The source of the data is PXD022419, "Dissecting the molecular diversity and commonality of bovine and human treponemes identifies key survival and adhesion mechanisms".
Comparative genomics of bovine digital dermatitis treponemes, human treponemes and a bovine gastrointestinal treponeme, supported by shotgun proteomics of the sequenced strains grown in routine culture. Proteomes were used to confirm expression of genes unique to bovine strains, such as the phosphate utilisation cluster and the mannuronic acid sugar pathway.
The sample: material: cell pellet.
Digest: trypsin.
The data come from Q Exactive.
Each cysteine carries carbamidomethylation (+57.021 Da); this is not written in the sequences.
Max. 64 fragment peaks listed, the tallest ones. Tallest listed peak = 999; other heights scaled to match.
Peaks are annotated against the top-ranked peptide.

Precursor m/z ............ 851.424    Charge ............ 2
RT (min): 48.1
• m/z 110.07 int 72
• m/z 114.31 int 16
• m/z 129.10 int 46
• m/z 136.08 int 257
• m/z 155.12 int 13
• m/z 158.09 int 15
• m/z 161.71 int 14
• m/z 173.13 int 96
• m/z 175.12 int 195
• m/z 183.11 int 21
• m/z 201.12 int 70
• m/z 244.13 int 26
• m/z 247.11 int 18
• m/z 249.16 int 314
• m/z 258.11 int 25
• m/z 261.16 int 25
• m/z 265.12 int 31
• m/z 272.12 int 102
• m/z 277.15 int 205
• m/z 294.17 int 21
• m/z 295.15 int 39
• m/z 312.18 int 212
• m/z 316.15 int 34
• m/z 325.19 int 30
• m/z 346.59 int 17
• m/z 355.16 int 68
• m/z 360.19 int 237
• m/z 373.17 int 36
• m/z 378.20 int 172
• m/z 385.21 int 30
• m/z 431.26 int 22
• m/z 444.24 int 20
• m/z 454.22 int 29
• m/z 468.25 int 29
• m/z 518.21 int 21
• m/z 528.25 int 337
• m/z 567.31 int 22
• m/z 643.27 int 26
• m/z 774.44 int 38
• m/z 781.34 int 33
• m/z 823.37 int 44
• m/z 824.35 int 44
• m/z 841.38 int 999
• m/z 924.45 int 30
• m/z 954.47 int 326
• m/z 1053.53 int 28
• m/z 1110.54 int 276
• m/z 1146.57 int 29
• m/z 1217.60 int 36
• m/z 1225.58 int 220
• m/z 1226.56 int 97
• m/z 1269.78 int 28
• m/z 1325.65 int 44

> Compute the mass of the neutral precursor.
In daltons, 1700.833, from (m/z − 1.00728) × 2.

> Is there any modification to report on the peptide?
No reportable modification.

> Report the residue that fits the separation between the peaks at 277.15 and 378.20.
That is a gap of 101.05, so it matches threonine (T) (residue mass 101.05).

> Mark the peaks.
{"H immonium": 110.07, "Y immonium": 136.08, "y1-NH3": 158.09, "internal-TV-CO": 173.13, "y1": 175.12, "internal-TV-H2O": 183.11, "internal-TV": 201.12, "internal-YT-H2O": 247.11, "a2": 249.16, "internal-YT": 265.12, "internal-VDG": 272.12, "b2": 277.15, "y2-NH3": 295.15, "y2": 312.18, "internal-TVD": 316.15, "b3-H2O": 360.19, "internal-TVDG": 373.17, "b3": 378.20, "internal-DGVI": 385.21, "y4": 528.25, "y5": 643.27, "y7-H2O": 823.37, "y7-NH3": 824.35, "y7": 841.38, "y8": 954.47, "y9": 1053.53, "y10": 1110.54, "y11": 1225.58}

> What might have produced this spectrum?
1. LYTVDGVIPTDSEHR 99%

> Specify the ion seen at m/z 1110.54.
Identity of m/z 1110.54: y10 - the last 10 residues (GVIPTDSEHR), charge 1+.

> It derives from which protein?
Trans-2-enoyl-CoA reductase [NADH] (fabV, A0AA87NUI4, Treponema medium), residues 320 to 334.

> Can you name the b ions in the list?
b2 and b3.

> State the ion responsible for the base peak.
Peak m/z 841.38 -> y7: the last 7 residues (PTDSEHR), charge 1+.